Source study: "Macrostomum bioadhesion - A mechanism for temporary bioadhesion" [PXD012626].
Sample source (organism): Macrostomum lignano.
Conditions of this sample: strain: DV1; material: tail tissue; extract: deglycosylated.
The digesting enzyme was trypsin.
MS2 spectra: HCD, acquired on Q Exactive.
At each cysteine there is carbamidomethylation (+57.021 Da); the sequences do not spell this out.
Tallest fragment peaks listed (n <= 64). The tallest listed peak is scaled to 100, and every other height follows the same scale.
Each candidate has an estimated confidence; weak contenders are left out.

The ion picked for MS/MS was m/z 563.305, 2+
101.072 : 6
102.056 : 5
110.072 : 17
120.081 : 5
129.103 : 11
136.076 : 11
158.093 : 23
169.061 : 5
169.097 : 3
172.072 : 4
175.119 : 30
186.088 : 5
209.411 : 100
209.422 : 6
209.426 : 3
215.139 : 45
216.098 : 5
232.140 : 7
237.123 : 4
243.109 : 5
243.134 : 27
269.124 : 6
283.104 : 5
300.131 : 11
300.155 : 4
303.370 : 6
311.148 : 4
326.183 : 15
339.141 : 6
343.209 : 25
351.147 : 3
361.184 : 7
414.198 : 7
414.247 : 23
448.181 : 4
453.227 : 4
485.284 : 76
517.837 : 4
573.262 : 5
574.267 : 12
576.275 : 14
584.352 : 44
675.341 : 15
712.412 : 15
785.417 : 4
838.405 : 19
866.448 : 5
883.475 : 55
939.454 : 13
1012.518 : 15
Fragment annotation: 175.12 = y1; 343.21 = y3; 414.25 = y4; 485.28 = y5; 584.35 = y6; 712.41 = y7; 883.48 = y9; 1012.52 = y10; 243.13 = b2; 300.16 = b3; 414.20 = b4; 158.09 = y1-NH3; 326.18 = y3-NH3; 866.45 = y9-NH3; 215.14 = a2; 169.10 = int AP; 172.07 = int GN; 243.11 = int NQ; 300.13 = int GNQ; 101.07 = Imm-Q; 102.06 = Imm-E
Leading candidate: IEGNQVAAPAR (prob. 99%)
Mods: none
Elemental formula: C47H80N16O16
Share of listed intensity explained: 59%
Neutral mass: 1124.595 Da